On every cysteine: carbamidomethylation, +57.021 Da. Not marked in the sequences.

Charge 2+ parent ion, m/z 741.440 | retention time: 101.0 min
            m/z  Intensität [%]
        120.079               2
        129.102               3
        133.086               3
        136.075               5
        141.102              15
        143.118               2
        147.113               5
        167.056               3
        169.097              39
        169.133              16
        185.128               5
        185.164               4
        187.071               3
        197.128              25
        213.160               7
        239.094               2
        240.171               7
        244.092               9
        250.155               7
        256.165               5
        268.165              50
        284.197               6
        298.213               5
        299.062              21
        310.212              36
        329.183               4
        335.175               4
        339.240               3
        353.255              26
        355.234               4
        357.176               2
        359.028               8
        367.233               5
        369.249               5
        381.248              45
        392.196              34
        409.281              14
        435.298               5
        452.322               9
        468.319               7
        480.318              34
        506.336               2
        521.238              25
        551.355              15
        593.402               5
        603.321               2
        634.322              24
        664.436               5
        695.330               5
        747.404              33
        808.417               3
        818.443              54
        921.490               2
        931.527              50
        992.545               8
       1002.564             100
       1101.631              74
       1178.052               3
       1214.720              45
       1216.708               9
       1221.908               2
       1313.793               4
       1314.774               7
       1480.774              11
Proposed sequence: APVLVALALIEGGMK
Assignment confidence: firm
Modifications: none
Molecular formula: C68H120N16O18S
Calculated monoisotopic mass: 1480.8687 Da
Matched intensity: 87%
Bond coverage: 12 of 14
Taxon: Homo sapiens
Measured neutral mass: 1480.865 Da
Fragment matches: 1002.564 is y10; 1101.631 is y11; 818.443 is y8; 931.527 is y9; 268.165 is b3; 1214.720 is y12; 381.248 is b4; 169.097 is b2; 310.212 is int(PVL); 480.318 is b5; 392.196 is y4; 747.404 is y7; 353.255 is a4; 197.128 is int(PV); 521.238 is y5; 634.322 is y6; 169.133 is int(PV-CO); 141.102 is a2; 551.355 is b6; 409.281 is int(PVLV); 244.092 is int(EGG); 452.322 is a5; 240.171 is a3; 250.155 is b3-H2O; 213.160 is int(VL); 284.197 is int(LVA); 298.213 is int(LAL); 185.128 is int(AL); 256.165 is int(ALA); 369.249 is int(ALAL); 664.436 is b7; 147.113 is y1; 593.402 is int(PVLVAL); 185.164 is int(VL-CO); 335.175 is y3; 355.234 is int(VALA); 1313.793 is y13; 129.102 is y1-H2O; 187.071 is int(EG); 357.176 is int(IEGG)

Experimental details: The study covers Homo sapiens and Mus musculus. Proteolysis was carried out with trypsin. The instrument in this experiment was Q Exactive.